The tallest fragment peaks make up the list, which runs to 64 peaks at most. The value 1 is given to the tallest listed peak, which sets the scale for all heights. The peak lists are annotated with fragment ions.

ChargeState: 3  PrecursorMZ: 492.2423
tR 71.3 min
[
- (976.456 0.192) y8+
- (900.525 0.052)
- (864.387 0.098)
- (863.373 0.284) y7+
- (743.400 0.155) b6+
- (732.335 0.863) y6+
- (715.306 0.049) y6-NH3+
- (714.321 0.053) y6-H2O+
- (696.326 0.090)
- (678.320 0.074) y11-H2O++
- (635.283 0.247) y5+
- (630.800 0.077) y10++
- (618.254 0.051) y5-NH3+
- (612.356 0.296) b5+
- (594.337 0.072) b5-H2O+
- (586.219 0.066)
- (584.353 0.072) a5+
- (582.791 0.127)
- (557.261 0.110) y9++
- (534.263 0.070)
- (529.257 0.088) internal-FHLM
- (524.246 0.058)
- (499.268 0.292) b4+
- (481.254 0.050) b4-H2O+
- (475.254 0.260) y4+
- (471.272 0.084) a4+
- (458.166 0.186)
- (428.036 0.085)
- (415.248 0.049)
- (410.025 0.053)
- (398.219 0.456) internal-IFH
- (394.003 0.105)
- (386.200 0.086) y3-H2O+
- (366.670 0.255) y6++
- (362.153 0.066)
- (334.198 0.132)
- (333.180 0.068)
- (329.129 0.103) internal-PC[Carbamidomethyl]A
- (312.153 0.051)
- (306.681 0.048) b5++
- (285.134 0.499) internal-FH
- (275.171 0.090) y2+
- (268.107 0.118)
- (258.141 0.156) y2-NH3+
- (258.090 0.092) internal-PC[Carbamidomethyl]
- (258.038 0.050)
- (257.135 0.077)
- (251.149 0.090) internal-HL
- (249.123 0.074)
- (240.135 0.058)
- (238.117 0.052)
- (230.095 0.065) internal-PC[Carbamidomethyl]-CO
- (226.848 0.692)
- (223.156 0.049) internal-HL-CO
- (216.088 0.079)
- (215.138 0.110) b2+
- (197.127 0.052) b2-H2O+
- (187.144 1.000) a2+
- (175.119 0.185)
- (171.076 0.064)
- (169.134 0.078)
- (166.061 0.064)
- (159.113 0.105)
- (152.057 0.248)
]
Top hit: TIFHLMPC[Carbamidomethyl]AEQK, confident
Formula: C65H103N17O18S2 | Calculated monoisotopic mass: 1473.7108 Da | Matched intensity: 66% | Bonds covered: 8 of 11 | Taxon: Escherichia coli

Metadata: This sample is of Escherichia coli origin. Sample details: material: cells. enzyme=trypsin. Acquired with HCD fragmentation.